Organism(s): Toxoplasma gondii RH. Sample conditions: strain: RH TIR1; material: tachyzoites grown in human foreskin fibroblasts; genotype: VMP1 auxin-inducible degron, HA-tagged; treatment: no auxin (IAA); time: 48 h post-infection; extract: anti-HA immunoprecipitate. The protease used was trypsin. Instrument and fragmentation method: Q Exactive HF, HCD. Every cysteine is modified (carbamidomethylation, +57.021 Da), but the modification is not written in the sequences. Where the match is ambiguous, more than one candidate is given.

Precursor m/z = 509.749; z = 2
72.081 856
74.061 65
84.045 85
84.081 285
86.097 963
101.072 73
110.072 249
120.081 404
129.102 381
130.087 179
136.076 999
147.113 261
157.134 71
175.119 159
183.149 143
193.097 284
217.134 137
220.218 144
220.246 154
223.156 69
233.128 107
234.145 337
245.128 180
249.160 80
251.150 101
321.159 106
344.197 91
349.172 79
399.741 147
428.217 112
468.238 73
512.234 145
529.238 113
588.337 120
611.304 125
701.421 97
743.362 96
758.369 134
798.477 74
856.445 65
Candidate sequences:
1) YPFVYDSK, 99%
Modified residues: none; Elemental formula: C50H67N9O14; Calculated mass: 1017.4807 Da; Bond coverage: 7 of 7; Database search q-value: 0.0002; Protein: Apical membrane antigen 1 (AMA1, B6KAM0); Species: Toxoplasma gondii; Neutral mass: 1017.483 Da
Fragment matches:
* 72.08 = immonium V
* 84.08 = immonium K-NH3
* 120.08 = immonium F
* 129.10 = y1-H2O
* 130.09 = y1-NH3
* 136.08 = immonium Y
* 147.11 = y1
* 217.13 = internal-PF-CO
* 233.13 = a2
* 234.15 = y2
* 245.13 = internal-PF
* 344.20 = internal-PFV
* 349.17 = y3
* 428.22 = y7++
* 512.23 = y4
* 611.30 = y5
* 758.37 = y6